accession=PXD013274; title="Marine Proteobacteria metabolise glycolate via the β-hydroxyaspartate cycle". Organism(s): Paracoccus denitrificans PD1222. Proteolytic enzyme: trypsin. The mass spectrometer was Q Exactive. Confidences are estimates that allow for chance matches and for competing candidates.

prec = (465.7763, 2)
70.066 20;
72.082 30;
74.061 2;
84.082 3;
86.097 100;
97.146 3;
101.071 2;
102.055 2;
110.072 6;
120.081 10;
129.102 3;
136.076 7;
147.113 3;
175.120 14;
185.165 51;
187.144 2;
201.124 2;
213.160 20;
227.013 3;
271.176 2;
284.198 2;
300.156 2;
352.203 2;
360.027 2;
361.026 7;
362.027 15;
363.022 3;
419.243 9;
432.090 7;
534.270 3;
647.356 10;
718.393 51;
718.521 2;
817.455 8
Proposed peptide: IVALDMLR
Chance of being right: 0.99
Not ruled out: n/a
Mods: none; Mass error: +1.3 ppm; Explained intensity: 74%; Backbone bonds with an ion: 6 of 7; From protein: OpgC domain-containing protein (Pden_1316, A1B1M7); Species: Paracoccus denitrificans; Order not fixed by the main ion series: M6-L7
Assigned peaks:
72.082: imm. V
86.097: imm. L/I
175.120: y1
185.165: a2
213.160: b2
271.176: y2-17
284.198: b3
300.156: internal ALD
419.243: y3
534.270: y4
647.356: y5
718.393: y6
817.455: y7